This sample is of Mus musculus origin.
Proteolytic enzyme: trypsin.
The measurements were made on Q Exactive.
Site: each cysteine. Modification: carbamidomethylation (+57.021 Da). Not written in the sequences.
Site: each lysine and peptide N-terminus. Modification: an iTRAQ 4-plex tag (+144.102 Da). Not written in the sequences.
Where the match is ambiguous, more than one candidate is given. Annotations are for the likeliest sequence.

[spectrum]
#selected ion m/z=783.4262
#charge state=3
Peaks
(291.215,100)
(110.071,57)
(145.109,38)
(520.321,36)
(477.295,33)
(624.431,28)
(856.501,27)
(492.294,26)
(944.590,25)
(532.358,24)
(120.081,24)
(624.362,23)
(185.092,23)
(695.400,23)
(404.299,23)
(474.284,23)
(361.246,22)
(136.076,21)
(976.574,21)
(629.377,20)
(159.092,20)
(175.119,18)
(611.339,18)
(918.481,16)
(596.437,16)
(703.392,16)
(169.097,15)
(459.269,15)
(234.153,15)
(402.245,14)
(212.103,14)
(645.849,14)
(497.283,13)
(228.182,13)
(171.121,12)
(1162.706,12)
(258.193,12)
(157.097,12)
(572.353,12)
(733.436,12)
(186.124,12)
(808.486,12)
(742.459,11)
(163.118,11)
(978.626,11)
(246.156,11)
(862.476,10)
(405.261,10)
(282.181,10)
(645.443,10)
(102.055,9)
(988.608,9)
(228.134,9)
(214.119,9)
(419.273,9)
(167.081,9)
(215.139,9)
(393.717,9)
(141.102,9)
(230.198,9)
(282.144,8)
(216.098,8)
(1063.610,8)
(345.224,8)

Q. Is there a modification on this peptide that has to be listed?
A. No.

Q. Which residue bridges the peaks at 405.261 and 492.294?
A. Peak-to-peak difference 87.033; matches serine (S), residue mass 87.032.

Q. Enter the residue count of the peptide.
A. Residue count: 18.

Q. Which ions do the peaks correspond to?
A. 291.215 [y1 +K]; 419.273 [y2 +Q]; 520.321 [y3 +T]; 733.436 [y5 +NV]; 862.476 [y6 +E]; 258.193 [b1 +I]; 405.261 [b2 +F]; 492.294 [b3 +S]; 703.392 [b5 +PN]; 918.481 [b7 +TN]; 402.245 [y2-NH3]; 474.284 [b3-H2O]; 230.198 [a1]; 102.055 [Imm-E]; 120.081 [Imm-F]; 145.109 [intact tag]

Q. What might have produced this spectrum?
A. IFSPNTNINVELENVTQK
Assignment confidence: 99%

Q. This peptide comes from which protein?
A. Fibrous sheath-interacting protein 2 (Fsip2, A2ARZ3), residues 4331 to 4348.

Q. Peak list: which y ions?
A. y1, y2, y3, y5 and y6.